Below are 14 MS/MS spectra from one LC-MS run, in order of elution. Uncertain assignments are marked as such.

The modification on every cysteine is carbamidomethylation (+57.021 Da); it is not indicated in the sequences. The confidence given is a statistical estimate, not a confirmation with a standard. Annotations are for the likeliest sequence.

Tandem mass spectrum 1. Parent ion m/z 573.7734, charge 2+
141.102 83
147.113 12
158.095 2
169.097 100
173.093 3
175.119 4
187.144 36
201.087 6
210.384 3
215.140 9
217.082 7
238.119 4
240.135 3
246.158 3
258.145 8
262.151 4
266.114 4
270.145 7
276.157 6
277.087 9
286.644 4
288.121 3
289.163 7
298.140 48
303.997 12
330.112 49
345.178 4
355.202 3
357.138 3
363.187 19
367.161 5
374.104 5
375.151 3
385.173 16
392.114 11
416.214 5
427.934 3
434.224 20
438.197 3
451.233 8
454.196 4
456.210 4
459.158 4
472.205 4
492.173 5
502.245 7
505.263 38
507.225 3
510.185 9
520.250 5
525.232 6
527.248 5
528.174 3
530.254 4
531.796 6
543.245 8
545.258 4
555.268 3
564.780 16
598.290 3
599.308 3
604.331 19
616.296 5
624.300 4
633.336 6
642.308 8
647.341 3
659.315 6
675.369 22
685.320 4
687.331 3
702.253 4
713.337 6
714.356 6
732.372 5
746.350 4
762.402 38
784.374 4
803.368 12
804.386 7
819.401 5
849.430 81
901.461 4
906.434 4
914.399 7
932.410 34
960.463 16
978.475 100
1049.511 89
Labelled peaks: y1-NH3 = 158.095 | y1 = 175.119 | a2 = 187.144 | b2 = 215.140 | y5^2 = 286.644 | y2 = 289.163 | y6 = 659.315 | y7 = 746.350 | y8 = 803.368 | y9-H2O = 914.399 | y9 = 932.410
Assignment: TIEGSSPADNR
Confidence: high, 90%

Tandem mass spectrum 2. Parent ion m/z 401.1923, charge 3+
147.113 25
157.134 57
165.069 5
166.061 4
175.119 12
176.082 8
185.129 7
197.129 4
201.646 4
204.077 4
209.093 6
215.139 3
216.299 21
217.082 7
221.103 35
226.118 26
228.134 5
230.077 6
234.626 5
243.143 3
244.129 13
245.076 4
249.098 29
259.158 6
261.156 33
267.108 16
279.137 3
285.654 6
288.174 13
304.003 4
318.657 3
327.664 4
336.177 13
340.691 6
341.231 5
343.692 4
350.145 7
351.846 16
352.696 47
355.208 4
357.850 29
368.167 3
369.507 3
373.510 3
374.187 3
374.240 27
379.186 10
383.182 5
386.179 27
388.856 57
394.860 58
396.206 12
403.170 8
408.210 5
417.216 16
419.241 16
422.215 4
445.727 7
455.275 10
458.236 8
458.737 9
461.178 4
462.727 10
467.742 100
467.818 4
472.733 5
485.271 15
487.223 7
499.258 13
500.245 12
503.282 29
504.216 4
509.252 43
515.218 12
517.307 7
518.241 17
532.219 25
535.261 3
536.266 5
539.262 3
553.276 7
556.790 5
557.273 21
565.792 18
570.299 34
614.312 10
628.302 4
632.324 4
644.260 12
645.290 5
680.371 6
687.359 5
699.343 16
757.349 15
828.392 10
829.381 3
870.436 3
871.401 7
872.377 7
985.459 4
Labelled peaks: y1 = 147.113 | y5^2 = 279.137 | y3 = 355.208 | b3 = 403.170 | b4 = 532.219 | y5-H2O = 539.262 | y5 = 557.273 | b5 = 645.290
Assignment: RMDEISDHAK
Confidence: high, 90%

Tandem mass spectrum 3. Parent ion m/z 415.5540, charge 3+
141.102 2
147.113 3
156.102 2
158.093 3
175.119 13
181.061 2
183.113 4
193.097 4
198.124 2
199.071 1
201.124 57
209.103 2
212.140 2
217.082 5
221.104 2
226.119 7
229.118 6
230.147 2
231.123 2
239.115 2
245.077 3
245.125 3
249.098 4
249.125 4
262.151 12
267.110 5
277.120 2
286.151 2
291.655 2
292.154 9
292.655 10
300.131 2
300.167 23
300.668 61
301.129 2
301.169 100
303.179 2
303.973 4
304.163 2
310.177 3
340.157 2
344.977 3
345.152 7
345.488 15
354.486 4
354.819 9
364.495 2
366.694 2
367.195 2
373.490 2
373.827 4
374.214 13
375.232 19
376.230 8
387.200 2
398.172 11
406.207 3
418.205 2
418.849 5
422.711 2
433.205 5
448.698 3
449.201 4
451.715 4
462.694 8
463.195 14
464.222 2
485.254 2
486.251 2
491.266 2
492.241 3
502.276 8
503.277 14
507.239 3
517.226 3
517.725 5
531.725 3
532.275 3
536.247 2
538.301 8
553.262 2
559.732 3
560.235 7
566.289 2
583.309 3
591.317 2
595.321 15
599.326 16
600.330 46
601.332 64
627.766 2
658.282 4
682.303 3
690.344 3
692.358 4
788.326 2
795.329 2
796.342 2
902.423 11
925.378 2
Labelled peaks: y1-NH3 = 158.093 | y1 = 175.119 | y2-H2O = 286.151 | y2 = 304.163 | y3 = 433.205 | y8^2 = 451.715 | y4 = 532.275 | y10^2 = 566.289 | y6 = 690.344 | y8 = 902.423
Assignment: ITKPDGTVEER
Confidence: high, 90%

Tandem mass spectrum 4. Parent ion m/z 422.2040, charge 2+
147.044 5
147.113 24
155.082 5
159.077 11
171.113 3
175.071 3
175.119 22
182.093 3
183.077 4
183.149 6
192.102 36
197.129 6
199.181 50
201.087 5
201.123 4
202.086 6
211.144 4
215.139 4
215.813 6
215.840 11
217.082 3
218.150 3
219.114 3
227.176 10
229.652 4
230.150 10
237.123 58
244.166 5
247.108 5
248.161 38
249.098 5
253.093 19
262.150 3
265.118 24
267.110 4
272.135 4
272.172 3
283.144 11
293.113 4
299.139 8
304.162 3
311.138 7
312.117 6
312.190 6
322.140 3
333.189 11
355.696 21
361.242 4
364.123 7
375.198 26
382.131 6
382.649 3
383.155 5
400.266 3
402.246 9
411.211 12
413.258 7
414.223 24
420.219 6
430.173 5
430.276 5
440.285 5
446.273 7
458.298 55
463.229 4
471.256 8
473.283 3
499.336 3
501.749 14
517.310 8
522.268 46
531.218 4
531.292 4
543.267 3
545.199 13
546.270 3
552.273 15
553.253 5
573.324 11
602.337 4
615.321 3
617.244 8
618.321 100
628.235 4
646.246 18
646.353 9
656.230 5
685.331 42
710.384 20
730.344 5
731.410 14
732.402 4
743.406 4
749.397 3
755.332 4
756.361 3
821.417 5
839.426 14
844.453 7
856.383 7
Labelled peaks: b2 = 159.077 | y1 = 175.119 | y2 = 304.162 | b3 = 322.140 | y3 = 375.198 | y4 = 522.268 | y5 = 685.331 | y6 = 756.361
Assignment: SAYFAER
Confidence: high, 90%
Further peaks fit a co-eluting peptide: IISEINR (2+), giving b2 = 227.176 | y3 = 402.246 | y4 = 531.292 | y5 = 618.321 | y6 = 731.410

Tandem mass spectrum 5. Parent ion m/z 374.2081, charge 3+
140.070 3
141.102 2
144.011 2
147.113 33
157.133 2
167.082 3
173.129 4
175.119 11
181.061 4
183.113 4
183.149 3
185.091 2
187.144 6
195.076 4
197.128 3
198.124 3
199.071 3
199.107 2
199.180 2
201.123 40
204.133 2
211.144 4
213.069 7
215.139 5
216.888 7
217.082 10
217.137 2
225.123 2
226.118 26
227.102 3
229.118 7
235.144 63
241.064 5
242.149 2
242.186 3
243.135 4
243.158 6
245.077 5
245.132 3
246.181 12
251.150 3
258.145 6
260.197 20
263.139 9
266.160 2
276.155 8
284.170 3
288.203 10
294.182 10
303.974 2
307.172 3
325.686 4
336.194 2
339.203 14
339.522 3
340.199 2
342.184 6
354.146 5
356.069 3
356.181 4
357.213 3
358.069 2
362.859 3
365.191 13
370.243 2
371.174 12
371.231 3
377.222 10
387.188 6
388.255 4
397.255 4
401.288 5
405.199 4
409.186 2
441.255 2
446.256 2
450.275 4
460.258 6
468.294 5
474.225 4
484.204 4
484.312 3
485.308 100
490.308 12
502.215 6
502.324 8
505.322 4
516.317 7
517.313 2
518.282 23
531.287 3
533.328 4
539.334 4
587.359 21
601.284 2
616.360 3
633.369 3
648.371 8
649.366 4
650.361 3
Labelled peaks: y1 = 147.113 | b2-NH3 = 195.076 | y2-H2O = 266.160 | y2 = 284.170 | y6-NH3^2 = 325.686 | y9^3 = 336.194 | y3 = 397.255 | y8-H2O^2 = 446.256 | y4 = 468.294 | y5 = 539.334 | y6-NH3 = 650.361
Assignment: NPEIQAALHK
Confidence: high, 90%

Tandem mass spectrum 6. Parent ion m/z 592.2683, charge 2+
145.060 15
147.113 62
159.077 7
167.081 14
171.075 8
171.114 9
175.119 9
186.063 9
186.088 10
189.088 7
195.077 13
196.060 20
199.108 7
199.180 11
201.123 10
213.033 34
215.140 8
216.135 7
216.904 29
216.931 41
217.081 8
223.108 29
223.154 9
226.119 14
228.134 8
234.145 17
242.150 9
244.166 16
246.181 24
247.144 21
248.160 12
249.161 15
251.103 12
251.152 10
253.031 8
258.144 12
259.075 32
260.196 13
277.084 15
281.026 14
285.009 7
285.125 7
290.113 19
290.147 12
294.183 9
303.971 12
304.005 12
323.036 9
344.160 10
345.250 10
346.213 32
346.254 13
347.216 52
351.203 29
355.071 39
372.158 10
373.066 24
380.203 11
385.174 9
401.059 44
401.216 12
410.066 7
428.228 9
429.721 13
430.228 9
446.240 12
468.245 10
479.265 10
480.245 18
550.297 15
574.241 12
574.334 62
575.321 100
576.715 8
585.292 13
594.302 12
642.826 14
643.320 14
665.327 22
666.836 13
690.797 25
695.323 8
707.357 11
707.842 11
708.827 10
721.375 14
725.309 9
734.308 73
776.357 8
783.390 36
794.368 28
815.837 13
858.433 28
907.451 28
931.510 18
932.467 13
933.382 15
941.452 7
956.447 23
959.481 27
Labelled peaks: y1 = 147.113 | y2-NH3 = 258.144 | b2-H2O = 259.075 | b2 = 277.084 | b3-H2O = 372.158 | y4 = 479.265 | y5 = 550.297 | y6 = 665.327 | y7-H2O = 776.357 | y7 = 794.368 | y8 = 907.451
Assignment: EM(+15.99)IEDAGFQK
Confidence: high, 90%

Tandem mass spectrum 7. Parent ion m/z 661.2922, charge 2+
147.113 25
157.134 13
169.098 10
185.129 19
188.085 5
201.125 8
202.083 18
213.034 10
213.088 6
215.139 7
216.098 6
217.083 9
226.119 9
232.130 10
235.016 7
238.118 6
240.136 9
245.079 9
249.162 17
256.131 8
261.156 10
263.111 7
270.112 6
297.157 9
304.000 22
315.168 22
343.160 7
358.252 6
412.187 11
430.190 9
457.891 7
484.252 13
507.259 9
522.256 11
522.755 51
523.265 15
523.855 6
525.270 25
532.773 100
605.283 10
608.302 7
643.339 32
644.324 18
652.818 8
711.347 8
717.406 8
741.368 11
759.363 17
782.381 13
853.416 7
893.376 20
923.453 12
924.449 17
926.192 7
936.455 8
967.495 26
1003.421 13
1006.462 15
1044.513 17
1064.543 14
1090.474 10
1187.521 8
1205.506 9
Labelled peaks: y2 = 232.130 | a4 = 315.168 | b4 = 343.160 | b5-H2O = 412.187 | b5 = 430.190 | b6-H2O = 525.270 | b7 = 644.324 | b8 = 759.363 | b10 = 1003.421 | b11 = 1090.474
Assignment: SPSASITDEDSNV
Confidence: high, 90%

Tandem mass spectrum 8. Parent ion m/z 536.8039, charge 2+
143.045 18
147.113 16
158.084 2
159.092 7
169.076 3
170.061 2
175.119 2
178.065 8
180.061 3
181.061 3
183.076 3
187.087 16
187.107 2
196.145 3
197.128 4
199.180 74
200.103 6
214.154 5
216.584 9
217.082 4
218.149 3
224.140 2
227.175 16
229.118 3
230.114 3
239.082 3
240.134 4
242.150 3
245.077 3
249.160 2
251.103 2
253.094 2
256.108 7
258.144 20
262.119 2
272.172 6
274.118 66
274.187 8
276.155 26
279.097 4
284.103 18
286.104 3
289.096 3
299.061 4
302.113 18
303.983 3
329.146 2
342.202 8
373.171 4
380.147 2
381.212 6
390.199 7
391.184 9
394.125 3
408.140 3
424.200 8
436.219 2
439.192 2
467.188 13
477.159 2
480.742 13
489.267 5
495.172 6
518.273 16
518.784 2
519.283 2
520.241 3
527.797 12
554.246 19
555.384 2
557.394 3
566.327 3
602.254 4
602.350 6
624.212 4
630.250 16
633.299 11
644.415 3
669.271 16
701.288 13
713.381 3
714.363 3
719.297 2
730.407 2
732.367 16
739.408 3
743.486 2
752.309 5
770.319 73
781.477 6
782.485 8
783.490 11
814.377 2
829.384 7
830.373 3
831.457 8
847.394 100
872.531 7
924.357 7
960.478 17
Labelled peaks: y1 = 147.113 | a2 = 214.154 | b2-H2O = 224.140 | b2 = 242.150 | y2-H2O = 258.144 | y2 = 276.155 | y3-NH3 = 373.171 | y3 = 390.199 | y4 = 489.267 | p-H2O^2 = 527.797 | b5-H2O = 566.327 | y5 = 602.350 | y6-NH3 = 713.381 | y6 = 730.407 | y7 = 831.457
Assignment: QLTQLVNEK
Confidence: high, 90%

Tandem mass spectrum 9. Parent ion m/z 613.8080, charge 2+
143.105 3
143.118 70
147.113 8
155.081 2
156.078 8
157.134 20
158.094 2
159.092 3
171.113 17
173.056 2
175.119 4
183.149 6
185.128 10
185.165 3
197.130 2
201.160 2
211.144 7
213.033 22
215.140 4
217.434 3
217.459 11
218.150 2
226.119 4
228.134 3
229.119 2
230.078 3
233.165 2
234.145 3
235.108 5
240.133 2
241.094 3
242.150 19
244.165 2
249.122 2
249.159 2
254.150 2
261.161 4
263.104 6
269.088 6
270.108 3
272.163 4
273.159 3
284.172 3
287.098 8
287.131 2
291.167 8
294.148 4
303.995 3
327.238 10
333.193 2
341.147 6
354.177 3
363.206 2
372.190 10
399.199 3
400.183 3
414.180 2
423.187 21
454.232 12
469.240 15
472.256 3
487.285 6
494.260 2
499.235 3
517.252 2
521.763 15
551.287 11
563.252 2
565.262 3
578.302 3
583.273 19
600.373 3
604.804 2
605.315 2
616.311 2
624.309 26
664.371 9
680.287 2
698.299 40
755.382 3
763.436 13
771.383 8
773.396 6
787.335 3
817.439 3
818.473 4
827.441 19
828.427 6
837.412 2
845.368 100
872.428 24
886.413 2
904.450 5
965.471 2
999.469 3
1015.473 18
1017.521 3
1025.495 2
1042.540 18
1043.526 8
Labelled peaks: y1 = 147.113 | b2 = 173.056 | b3 = 230.078 | b4-H2O = 269.088 | b4 = 287.098 | y2 = 294.148 | a5 = 372.190 | b5 = 400.183 | y5-CH4SO = 487.285 | y4 = 494.260 | y5 = 551.287 | b6 = 563.252 | y6-CH4SO = 600.373 | p-H2O^2 = 604.804 | y6 = 664.371 | y7-CH4SO = 763.436 | y7 = 827.441
Assignment: GDGGIYIGSIM(+15.99)K
Confidence: high, 90%

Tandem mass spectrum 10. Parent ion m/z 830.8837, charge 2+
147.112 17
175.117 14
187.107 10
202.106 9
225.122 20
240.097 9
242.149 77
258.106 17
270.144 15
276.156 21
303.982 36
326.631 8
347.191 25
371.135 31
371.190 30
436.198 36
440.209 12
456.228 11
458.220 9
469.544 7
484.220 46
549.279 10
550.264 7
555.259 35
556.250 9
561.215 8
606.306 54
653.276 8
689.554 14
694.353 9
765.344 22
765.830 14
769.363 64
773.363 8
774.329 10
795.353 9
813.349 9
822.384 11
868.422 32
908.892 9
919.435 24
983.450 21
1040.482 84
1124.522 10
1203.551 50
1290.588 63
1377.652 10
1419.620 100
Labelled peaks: y1 = 175.117 | b2-NH3 = 225.122 | int(QE-H2O) = 240.097 | b2 = 242.149 | int(QE) = 258.106 | b3 = 371.190 | y3 = 436.198 | b4-H2O = 440.209 | b4 = 458.220 | y4 = 549.279 | y5 = 606.306 | y13-H2O^2 = 765.344 | y13-NH3^2 = 765.830 | y6 = 769.363 | y13^2 = 774.329 | p-NH3^2 = 822.384 | y7 = 868.422 | y8 = 983.450 | y9 = 1040.482 | y10 = 1203.551 | y11 = 1290.588 | y12 = 1419.620
Assignment: IQESYGDVYGICTR
Confidence: very high, 99%

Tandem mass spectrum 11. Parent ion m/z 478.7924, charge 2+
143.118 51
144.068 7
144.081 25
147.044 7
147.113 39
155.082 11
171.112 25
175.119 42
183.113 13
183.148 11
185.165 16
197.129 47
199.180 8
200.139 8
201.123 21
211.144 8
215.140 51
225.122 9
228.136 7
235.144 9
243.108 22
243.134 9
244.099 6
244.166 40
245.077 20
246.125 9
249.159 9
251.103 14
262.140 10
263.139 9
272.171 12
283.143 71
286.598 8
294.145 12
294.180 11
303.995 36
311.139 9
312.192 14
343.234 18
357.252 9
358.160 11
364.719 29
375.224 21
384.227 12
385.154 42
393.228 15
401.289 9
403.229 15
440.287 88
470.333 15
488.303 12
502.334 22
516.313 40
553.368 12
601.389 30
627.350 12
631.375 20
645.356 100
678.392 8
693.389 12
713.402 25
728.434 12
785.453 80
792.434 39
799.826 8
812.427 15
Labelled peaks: y1 = 147.113 | b2 = 243.108 | y2 = 262.140 | y3 = 375.224 | y4 = 488.303 | y5 = 601.389
Assignment: NQILILDK
Confidence: low, 45%
Runners-up: NQILIIDK - low, 45%
The I/L forms fit the peaks equally well.
Further peaks fit a co-eluting peptide: AVGPETLLR (2+), giving b2 = 171.112 | y1 = 175.119 | b3 = 228.136 | y3 = 401.289 | y4 = 502.334 | y5 = 631.375 | y6 = 728.434 | y7 = 785.453

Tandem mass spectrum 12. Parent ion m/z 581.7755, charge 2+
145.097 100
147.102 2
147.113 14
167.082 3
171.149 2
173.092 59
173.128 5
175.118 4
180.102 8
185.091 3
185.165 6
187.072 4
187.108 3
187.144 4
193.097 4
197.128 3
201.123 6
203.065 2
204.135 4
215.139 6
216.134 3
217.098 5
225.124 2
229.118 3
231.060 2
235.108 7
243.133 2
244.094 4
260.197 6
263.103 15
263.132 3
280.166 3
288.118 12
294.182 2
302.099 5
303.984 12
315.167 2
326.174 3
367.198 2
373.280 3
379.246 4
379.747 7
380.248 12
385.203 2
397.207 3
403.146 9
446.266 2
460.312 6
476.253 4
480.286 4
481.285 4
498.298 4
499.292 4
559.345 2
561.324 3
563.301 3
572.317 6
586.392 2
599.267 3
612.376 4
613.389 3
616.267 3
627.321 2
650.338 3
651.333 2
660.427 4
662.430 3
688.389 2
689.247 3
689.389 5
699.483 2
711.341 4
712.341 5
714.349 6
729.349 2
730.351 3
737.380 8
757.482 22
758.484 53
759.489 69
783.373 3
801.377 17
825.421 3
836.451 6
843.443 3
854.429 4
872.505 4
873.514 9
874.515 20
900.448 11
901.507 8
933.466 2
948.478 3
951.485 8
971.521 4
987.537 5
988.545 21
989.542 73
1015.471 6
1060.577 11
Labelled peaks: y1 = 147.113 | a2 = 235.108 | b2 = 263.103 | y2 = 294.182 | y4 = 480.286 | y5 = 627.321 | y6 = 714.349 | y7-CH4SO = 737.380 | y7-H2O = 783.373 | y7 = 801.377 | y8-CH4SO = 836.451 | y8 = 900.448 | y9-CH4SO = 951.485 | y9 = 1015.471
Assignment: FDVSSM(+15.99)SVFK
Confidence: high, 90%

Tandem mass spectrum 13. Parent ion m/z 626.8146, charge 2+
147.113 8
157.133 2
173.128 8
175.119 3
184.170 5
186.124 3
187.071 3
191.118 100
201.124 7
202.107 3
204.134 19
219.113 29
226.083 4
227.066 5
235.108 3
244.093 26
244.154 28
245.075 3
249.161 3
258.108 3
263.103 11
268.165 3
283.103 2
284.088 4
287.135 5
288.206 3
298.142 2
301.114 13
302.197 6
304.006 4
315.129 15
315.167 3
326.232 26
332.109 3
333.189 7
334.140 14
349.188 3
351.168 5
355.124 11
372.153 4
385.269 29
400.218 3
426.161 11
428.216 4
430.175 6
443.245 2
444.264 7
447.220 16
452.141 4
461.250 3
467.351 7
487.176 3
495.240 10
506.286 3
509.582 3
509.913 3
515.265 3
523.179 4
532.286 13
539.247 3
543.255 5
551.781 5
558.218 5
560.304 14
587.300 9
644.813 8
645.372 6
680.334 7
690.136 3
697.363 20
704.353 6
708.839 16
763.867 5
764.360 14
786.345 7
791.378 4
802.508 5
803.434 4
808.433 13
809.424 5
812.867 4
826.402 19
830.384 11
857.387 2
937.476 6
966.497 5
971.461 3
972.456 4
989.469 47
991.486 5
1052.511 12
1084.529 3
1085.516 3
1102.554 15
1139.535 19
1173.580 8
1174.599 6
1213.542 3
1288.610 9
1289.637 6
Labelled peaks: y1 = 147.113 | a2 = 173.128 | b2 = 201.124 | b3-H2O = 298.142 | y2 = 333.189 | y3 = 461.250 | y4-NH3 = 515.265 | y4 = 532.286 | y5 = 645.372 | y6 = 808.433 | y7 = 937.476 | y8 = 1052.511 | y9 = 1139.535
Assignment: ISDEYIAQWK
Confidence: high, 90%

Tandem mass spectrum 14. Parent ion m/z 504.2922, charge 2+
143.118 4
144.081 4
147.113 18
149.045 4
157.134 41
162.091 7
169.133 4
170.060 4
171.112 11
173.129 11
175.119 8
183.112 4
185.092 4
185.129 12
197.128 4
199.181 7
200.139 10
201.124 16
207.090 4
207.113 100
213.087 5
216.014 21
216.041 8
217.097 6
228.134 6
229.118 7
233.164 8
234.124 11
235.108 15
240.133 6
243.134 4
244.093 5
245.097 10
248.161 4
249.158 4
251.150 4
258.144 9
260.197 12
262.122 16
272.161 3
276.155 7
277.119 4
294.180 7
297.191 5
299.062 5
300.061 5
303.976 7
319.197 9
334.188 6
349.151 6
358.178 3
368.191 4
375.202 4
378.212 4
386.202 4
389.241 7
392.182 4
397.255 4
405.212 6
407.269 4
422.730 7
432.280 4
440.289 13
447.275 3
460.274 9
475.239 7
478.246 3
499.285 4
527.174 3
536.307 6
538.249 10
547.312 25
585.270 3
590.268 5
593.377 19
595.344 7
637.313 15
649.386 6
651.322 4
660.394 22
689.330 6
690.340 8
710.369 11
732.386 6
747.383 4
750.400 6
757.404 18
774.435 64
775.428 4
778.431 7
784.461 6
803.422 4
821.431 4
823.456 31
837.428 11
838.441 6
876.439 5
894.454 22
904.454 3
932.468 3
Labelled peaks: y1 = 147.113 | a2 = 157.134 | b2 = 185.129 | y2 = 260.197 | y3 = 407.269 | y5 = 595.344 | y6 = 710.369 | y7 = 823.456
Assignment: LALDTSFLK
Confidence: high, 90%
Further peaks fit a co-eluting peptide: SFNLSALEK (2+), giving b2 = 235.108 | y2 = 276.155 | b3 = 349.151 | y3 = 389.241 | y4 = 460.274 | y5 = 547.312 | y6 = 660.394 | y7 = 774.435

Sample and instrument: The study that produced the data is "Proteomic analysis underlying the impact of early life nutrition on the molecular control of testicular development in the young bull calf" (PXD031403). Species sampled: Bos taurus. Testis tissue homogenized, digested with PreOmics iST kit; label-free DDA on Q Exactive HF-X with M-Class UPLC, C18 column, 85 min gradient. Sample conditions: material: testes parenchyma. For digestion, trypsin was used. Ions fragmented via HCD.